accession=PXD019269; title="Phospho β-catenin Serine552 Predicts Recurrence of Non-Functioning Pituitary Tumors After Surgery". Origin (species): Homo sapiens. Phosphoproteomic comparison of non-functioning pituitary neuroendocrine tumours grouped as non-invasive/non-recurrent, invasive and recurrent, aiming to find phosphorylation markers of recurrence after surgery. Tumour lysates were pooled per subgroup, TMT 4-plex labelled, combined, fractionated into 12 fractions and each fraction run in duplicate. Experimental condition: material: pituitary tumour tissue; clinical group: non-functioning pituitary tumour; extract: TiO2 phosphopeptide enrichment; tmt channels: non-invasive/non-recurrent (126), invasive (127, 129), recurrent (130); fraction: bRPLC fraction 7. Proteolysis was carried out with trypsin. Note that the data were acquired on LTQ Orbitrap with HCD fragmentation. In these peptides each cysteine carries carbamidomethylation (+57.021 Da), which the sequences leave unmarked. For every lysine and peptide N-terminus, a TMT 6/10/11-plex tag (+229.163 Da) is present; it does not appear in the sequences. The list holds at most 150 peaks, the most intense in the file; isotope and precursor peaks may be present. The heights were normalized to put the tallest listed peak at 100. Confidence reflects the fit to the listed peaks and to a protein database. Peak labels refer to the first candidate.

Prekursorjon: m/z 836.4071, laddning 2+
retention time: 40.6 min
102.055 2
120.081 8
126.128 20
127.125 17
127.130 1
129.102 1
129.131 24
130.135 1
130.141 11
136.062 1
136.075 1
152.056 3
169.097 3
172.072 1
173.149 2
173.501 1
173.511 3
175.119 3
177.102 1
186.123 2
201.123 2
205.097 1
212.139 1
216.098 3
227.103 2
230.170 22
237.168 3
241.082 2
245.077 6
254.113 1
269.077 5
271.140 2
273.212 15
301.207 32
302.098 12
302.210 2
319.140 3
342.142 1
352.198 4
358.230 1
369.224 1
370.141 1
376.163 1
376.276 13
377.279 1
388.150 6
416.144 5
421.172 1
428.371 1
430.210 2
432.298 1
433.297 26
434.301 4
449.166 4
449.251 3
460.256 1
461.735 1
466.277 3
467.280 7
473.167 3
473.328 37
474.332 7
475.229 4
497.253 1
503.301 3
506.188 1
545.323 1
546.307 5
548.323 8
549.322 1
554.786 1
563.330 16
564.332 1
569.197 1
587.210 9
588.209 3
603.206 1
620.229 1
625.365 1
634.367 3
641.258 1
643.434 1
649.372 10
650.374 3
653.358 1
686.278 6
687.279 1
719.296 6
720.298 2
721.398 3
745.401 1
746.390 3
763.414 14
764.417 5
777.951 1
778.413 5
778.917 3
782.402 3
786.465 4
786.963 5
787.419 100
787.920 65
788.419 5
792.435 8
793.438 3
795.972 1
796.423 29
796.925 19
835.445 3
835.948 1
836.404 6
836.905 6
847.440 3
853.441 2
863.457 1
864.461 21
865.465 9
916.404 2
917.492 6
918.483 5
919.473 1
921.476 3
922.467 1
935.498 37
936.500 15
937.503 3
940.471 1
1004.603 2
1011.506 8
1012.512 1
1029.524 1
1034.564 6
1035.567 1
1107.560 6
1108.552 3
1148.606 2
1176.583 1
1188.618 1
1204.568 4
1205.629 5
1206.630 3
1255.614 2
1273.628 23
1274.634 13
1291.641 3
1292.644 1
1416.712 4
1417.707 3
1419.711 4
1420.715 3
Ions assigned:
- 175.119: y1
- 369.224: y3
- 466.277: y4
- 563.330: y5
- 634.367: y6
- 721.398: y7
- 792.435: y8
- 921.476: y9
- 1107.560: y10
- 301.207: b1
- 352.198: y3-NH3
- 449.251: y4-NH3
- 546.307: y5-NH3
- 1176.583: y11-H3PO4
- 1273.628: y12-H3PO4
- 467.280: b3-H3PO4
- 653.358: b4-H3PO4
- 782.402: b5-H3PO4
- 853.441: b6-H3PO4
- 940.471: b7-H3PO4
- 1011.506: b8-H3PO4
- 273.212: a1
- 787.419: precursor-H3PO4 2+
- 836.404: precursor 2+
- 102.055: imm. E
- 230.170: intact tag
- 126.128: tag reporter
- 127.125: tag reporter
- 127.130: tag reporter
- 129.131: tag reporter
- 130.135: tag reporter
- 130.141: tag reporter
- 302.210: b1 isotope
- 564.332: y5 isotope
- 787.920: precursor-H3PO4 2+ isotope
- 788.419: precursor-H3PO4 2+ 2nd isotope
- 793.438: y8 isotope
- 836.905: precursor 2+ isotope
- 1012.512: b8-H3PO4 isotope
- 1274.634: y12-H3PO4 isotope
Peptide candidates:
1. APS[+79.9663]WEASAPPPPR (near certain)
Modified residues: phosphorylation on S3; Molecular formula: C70[13C]4H112N18[15N]O23P; Theoretical neutral mass: 1670.8021 Da; Precursor error: -1.4 ppm; Matched intensity: 47%; Species: Homo sapiens; Residues the ladder does not order: P2-S3